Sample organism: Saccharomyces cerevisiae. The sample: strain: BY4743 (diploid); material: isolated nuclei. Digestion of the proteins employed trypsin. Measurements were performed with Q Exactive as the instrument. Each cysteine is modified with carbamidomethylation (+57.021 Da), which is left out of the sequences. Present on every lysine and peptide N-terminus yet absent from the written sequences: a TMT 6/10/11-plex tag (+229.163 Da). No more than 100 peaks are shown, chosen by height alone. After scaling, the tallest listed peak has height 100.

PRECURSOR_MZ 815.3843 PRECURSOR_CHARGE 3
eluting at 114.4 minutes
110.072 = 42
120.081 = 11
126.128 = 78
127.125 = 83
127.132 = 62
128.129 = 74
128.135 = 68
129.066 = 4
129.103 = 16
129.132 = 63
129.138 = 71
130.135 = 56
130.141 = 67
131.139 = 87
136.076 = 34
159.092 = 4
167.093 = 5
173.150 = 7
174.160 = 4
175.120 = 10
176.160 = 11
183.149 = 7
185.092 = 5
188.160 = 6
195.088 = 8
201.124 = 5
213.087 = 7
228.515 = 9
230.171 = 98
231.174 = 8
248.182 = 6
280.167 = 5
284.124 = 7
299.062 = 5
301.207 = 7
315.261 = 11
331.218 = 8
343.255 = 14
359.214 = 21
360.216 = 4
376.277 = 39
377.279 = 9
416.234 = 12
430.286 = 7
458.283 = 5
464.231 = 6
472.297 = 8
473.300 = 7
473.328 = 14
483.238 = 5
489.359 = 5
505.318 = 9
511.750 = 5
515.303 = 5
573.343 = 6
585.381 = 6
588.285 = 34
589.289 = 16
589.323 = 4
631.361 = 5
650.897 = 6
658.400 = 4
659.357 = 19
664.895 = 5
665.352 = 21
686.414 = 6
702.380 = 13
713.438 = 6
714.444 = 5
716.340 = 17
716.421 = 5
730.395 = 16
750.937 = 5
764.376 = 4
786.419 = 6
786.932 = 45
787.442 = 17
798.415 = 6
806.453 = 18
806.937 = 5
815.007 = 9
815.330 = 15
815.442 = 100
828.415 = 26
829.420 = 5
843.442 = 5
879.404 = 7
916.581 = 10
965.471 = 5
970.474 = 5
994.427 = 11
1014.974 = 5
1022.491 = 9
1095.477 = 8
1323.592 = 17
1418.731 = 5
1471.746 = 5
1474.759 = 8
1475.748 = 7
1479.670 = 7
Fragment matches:
230.171 cleaved tag
131.139 reporter ion
127.125 reporter ion
126.128 reporter ion
128.129 reporter ion
129.138 reporter ion
128.135 reporter ion
130.141 reporter ion
129.132 reporter ion
127.132 reporter ion
130.135 reporter ion
110.072 imm(H)
376.277 y1
136.076 imm(Y)
588.285 b3
828.415 y4
665.352 y3
359.214 b1
716.340 b4
1323.592 b9
589.289 b3 isotope
994.427 b6
1022.491 y6
505.318 y2
377.279 y1 isotope
231.174 cleaved tag isotope
1095.477 b7
331.218 a1
879.404 b5
1479.670 b11
965.471 y5
511.750 y6++
829.420 y4 isotope
483.238 y5++
360.216 b1 isotope
Leading candidate: ENDQYDTLDVGHYCEK
Conf.: confident
PTMs: only the fixed ones
Calculated mass: 2443.1367 Da
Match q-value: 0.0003